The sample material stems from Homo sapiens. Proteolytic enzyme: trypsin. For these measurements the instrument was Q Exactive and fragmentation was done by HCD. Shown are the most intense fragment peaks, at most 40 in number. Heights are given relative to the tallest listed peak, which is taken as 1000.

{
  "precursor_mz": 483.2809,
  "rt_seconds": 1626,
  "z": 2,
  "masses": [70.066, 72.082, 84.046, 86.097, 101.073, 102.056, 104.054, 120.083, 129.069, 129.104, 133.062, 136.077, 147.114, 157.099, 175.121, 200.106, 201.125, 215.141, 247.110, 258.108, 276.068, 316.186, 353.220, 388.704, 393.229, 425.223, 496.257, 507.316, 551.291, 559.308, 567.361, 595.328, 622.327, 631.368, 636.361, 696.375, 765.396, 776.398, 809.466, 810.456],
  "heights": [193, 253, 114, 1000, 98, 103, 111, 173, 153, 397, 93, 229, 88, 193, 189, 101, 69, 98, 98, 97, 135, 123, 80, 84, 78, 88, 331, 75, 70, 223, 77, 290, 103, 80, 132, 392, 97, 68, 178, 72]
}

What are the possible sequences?
GVLTVASYR
Conf.: secure

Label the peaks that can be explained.
72.082 (immonium V) | 86.097 (immonium L/I) | 129.104 (a2) | 136.077 (immonium Y) | 157.099 (b2) | 175.121 (y1) | 201.125 (int(TV)) | 215.141 (int(LT)) | 353.220 (b4-H2O) | 425.223 (y3) | 496.257 (y4) | 595.328 (y5) | 696.375 (y6) | 809.466 (y7)

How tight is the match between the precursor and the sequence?
The calculated m/z equals 483.2744; accordingly, the error equals +13.5 ppm.